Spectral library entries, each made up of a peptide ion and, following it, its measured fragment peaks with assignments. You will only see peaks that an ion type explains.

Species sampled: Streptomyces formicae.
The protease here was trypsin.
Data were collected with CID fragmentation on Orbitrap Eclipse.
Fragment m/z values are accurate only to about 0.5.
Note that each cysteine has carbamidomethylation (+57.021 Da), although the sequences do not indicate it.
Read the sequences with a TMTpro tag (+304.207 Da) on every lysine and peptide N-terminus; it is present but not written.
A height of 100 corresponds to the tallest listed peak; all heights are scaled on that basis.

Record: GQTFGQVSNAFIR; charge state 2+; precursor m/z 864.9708
991.53,100% y9 | 1138.61,93% y10 | 1022.51,90% b7 | 1239.59,83% y11 | 855.91,69% precursor-H2O²⁺ | 707.40,68% y6 | 923.43,65% b6 | 738.46,64% b4 |
1554.78,51% b12 | 806.45,45% y7 | 490.27,38% b2 | 1367.73,38% y12 | 1441.65,37% b11 | 591.30,32% b3 | 1294.64,31% b10 | 1555.70,24% b12 M+1 |
1223.54,23% b9 | 1424.60,22% b11-NH3 | 1240.76,21% y11 M+1 | 710.45,20% a4 | 720.44,19% b4-H2O | 362.23,17% b1 | 506.29,17% y4 | 603.25,15% y5-NH3 |
789.42,14% y7-NH3 | 563.26,13% a3 | 1139.55,13% y10 M+1 | 620.37,12% y5 | 992.50,12% y9 M+1 | 462.22,12% a2 | 1023.42,11% b7 M+1 | 934.63,11% y8 |
795.54,10% b5 | 1350.60,9% y12-NH3
Confidence: very high, 99%

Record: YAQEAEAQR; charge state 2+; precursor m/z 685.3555
667.40,100% b3 | 996.54,81% b6 | 796.40,51% b4 | 902.43,45% y8 | 574.27,44% y5 | 374.22,34% y3 | 468.28,32% b1 | 1195.52,31% b8 |
676.30,26% precursor-H2O²⁺ | 1067.52,20% b7 | 539.34,15% b2 | 668.34,15% b3 M+1 | 867.44,13% b5 | 997.42,12% b6 M+1 | 831.39,12% y7 | 440.16,10% a1 |
650.39,9% b3-NH3 | 703.24,8% y6 | 357.17,6% y3-NH3 | 1196.61,5% b8 M+1 | 768.43,4% a4 | 797.39,3% b4 M+1 | 639.28,3% a3 | 469.13,3% b1 M+1 |
649.39,3% b3-H2O | 511.30,2% a2 | 1050.54,2% b7-NH3
Confidence: very high, 99%

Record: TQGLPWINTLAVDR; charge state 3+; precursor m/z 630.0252
592.79,100% y10²⁺ | 704.43,83% b4 | 573.33,24% y5 | 550.82,20% b7²⁺ | 705.85,19% b10-H2O²⁺ | 460.20,19% y4 | 401.21,18% b5²⁺ | 1184.57,18% y10 |
591.35,18% b3 | 788.39,18% y7 | 658.48,15% b9²⁺ | 705.38,15% b4 M+1 | 750.33,13% b11²⁺ | 799.81,12% b12²⁺ | 583.76,12% y10-H2O²⁺ | 1185.54,10% y10 M+1 |
451.29,9% y8²⁺ | 389.19,9% y3 | 494.29,9% b6²⁺ | 901.43,5% y8 | 714.91,5% b10²⁺ | 987.50,4% b6 | 789.37,4% y7 M+1 | 290.10,4% y2 |
1087.62,2% y9 | 902.41,2% y8 M+1
Confidence: very high, 99%

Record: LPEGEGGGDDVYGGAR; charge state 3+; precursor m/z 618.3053
487.24,100% a2 | 523.27,91% y5 | 418.28,59% b1 | 665.84,57% b11²⁺ | 747.39,53% b12²⁺ | 360.17,50% y4 | 512.25,40% y11²⁺ | 501.21,37% b8²⁺ |
830.46,36% b5 | 524.11,23% y5 M+1 | 644.45,22% b3 | 738.38,20% b12-H2O²⁺ | 737.40,19% y7 | 558.80,15% b9²⁺ | 852.34,13% y8 | 1023.54,13% y11 |
497.37,13% b2-H2O | 361.20,13% y4 M+1 | 887.46,12% b6 | 966.47,12% y10 | 909.35,12% y9 | 701.46,10% b4 | 645.42,9% b3 M+1 | 303.09,7% y3 |
839.92,7% b15²⁺ | 967.49,7% y10 M+1 | 804.38,7% b14²⁺ | 831.43,7% b5 M+1 | 622.39,7% y6 | 718.32,7% y15²⁺ | 702.32,6% b4 M+1
Confidence: very high, 99%